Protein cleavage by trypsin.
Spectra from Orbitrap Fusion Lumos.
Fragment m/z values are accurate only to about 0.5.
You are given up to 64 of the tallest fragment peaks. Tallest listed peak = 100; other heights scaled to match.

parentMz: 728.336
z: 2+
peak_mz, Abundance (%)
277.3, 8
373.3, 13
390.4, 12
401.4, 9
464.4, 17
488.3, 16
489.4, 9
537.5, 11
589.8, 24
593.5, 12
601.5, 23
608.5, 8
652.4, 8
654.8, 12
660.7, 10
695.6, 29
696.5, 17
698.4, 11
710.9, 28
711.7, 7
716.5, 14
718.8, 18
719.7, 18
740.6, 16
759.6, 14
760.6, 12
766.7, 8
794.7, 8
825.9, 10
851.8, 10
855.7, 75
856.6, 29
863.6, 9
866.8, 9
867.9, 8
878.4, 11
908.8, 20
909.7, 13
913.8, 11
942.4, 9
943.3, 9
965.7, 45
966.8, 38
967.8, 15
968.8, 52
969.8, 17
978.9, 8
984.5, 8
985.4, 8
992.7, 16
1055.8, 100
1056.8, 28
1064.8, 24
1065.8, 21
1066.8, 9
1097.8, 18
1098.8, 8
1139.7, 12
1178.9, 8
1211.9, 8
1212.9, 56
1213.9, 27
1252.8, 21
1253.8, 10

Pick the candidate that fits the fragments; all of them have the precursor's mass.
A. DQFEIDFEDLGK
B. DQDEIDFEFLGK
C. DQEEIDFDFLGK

DQDEIDFEFLGK, option B. Tally of matched b and y ions: 4 for A, 14 for B and 6 for C.

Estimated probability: 99%
Identified fragments: 464.4: y4; 488.3: b4; 593.5: y5; 601.5: b5; 698.4: b6-H2O; 716.5: b6; 719.7: precursor-H2O^2; 740.6: y6; 855.7: y7; 856.6: y7 iso1; 863.6: b7; 968.8: y8; 969.8: y8 iso1; 992.7: b8; 1097.8: y9; 1098.8: y9 iso1; 1139.7: b9; 1212.9: y10; 1213.9: y10 iso1; 1252.8: b10; 1253.8: b10 iso1